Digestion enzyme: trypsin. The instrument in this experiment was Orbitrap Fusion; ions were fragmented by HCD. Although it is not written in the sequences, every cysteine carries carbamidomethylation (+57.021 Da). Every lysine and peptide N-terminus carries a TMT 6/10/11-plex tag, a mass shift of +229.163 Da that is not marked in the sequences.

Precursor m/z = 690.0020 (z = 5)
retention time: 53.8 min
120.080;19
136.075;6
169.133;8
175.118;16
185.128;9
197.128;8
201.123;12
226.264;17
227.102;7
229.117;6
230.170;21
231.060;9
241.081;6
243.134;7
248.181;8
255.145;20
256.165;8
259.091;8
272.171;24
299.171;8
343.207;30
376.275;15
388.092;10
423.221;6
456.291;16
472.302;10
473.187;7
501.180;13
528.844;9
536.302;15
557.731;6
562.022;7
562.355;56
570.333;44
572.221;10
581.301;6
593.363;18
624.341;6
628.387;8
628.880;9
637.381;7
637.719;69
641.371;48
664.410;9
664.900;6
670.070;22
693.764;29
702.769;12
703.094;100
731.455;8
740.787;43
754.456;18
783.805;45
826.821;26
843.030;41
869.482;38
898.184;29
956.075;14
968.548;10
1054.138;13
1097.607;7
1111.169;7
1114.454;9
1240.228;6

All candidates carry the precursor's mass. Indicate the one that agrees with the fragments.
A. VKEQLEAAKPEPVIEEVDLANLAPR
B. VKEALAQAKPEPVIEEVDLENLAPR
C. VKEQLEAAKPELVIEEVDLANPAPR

A, sequence VKEQLEAAKPEPVIEEVDLANLAPR. How many b and y ions match? 25 for A, 5 for B and 12 for C.

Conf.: 99%
Annotated peaks: 175.118 -> y1 | 272.171 -> y2 | 343.207 -> y3 | 456.291 -> y4 | 570.333 -> y5 | 641.371 -> y6 | 754.456 -> y7 | 869.482 -> y8 | 968.548 -> y9 | 472.302 -> b4 2+ | 528.844 -> b5 2+ | 593.363 -> b6 2+ | 628.880 -> b7 2+ | 664.410 -> b8 2+ | 843.030 -> b9 2+ | 562.355 -> b9 3+ | 956.075 -> b11 2+ | 637.719 -> b11 3+ | 670.070 -> b12 3+ | 1054.138 -> b13 2+ | 703.094 -> b13 3+ | 740.787 -> b14 3+ | 783.805 -> b15 3+ | 826.821 -> b16 3+ | 898.184 -> b18 3+ | 255.145 -> y2-NH3 | 624.341 -> y6-NH3 | 169.133 -> int PV-CO | 185.128 -> int LA | 197.128 -> int PV | 201.123 -> int EV-CO | 227.102 -> int PE | 229.117 -> int EV | 241.081 -> int EE-H2O | 243.134 -> int LE | 259.091 -> int EE | 299.171 -> int LAN | 423.221 -> int PEPV | 473.187 -> int EEVD | 230.170 -> tag ion